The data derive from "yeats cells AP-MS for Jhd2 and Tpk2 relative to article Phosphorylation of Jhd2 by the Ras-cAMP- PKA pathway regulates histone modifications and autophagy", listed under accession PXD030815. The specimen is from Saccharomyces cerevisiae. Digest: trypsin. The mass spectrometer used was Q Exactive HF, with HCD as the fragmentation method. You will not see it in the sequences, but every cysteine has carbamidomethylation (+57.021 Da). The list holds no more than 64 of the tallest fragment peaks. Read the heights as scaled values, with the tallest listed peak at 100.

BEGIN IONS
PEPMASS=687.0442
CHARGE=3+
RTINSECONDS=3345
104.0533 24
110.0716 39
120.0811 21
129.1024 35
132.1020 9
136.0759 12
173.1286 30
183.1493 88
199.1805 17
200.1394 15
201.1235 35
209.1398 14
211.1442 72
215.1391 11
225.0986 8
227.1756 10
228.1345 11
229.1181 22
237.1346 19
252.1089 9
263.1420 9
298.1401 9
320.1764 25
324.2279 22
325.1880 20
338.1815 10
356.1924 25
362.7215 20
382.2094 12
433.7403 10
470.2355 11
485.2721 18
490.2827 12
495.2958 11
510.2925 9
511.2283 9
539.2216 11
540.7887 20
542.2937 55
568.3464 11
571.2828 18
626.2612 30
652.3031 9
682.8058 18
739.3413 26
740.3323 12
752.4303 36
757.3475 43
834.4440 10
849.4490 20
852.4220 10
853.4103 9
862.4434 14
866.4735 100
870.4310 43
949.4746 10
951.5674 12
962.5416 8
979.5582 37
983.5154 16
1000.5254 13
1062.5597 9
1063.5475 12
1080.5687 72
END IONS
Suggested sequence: KEGGLGPINIPLLADTNHSL [high, 99%]
Precursor mass error: -0.1 ppm
Matched intensity: 73%
Cleavages seen: 13 of 19
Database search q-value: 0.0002
Protein match: Peroxiredoxin TSA1 (TSA1, P34760)
Protein's organism: Saccharomyces cerevisiae
Neutral mass: 2058.111 Da
Residues whose order the peaks leave open: K1-L5, A14-D15, H18-S19
Assignments: 132.1020 -> y1+ | 356.1924 -> y3+ | 470.2355 -> y4+ | 571.2828 -> y5+ | 757.3475 -> y7+ | 870.4310 -> y8+ | 983.5154 -> y9+ | 1080.5687 -> y10+ | 540.7887 -> y10++ | 485.2721 -> b5+ | 542.2937 -> b6+ | 320.1764 -> b7++ | 752.4303 -> b8+ | 866.4735 -> b9+ | 433.7403 -> b9++ | 979.5582 -> b10+ | 490.2827 -> b10++ | 201.1235 -> y2-H2O+ | 338.1815 -> y3-H2O+ | 739.3413 -> y7-H2O+ | 852.4220 -> y8-H2O+ | 853.4103 -> y8-NH3+ | 1062.5597 -> y10-H2O+ | 1063.5475 -> y10-NH3+ | 298.1401 -> b3-NH3+ | 849.4490 -> b9-NH3+ | 951.5674 -> a10+ | 183.1493 -> int. PI-CO | 199.1805 -> int. LL-CO | 200.1394 -> int. IN-CO | 211.1442 -> int. PI | 225.0986 -> int. HS | 227.1756 -> int. LL | 228.1345 -> int. IN | 252.1089 -> int. NH | 324.2279 -> int. IPL | 325.1880 -> int. PIN | 382.2094 -> int. GPIN | 510.2925 -> int. PLLAD | 110.0716 -> imm. H